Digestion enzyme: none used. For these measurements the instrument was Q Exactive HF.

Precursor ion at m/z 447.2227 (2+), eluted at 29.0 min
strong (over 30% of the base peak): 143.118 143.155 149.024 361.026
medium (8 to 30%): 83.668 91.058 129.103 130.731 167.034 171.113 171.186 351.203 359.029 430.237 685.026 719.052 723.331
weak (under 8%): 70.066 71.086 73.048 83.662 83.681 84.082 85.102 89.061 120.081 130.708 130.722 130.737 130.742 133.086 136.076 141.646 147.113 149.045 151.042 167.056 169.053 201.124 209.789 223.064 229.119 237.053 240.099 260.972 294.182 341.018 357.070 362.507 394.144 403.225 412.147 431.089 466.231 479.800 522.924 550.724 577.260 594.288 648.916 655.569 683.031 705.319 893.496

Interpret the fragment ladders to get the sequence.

The precursor sits at m/z 447.2227 with charge 2+, so the neutral mass is 892.431 Da.

The y series is read from the C-terminus and starts from water plus a proton (19.018):
y1 147.113: +128.095 = K
y2 294.182: +147.069 = F
y3 351.203: +57.021 = G
y4 466.231: +115.028 = D
y5 594.288: +128.057 = Q
y6 723.331: +129.043 = E
Last y ion to MH+: 170.11 = a gap, perhaps A + V, or G + L/I

Combined: [gap 170.11]EQDGFK. These steps give only the mass of each gap.

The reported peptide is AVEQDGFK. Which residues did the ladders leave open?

The gap of 170.11 is AV, calculated 170.106.
The whole peptide comes to 892.429 Da, against 892.431 measured.

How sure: 99%
What each peak is: 147.11 [y1] | 294.18 [y2] | 351.20 [y3] | 466.23 [y4] | 594.29 [y5] | 723.33 [y6] | 171.11 [b2] | 129.10 [y1-H2O] | 577.26 [y5-NH3] | 705.32 [y6-H2O] | 143.12 [a2] | 84.08 [immonium K-NH3] | 120.08 [immonium F]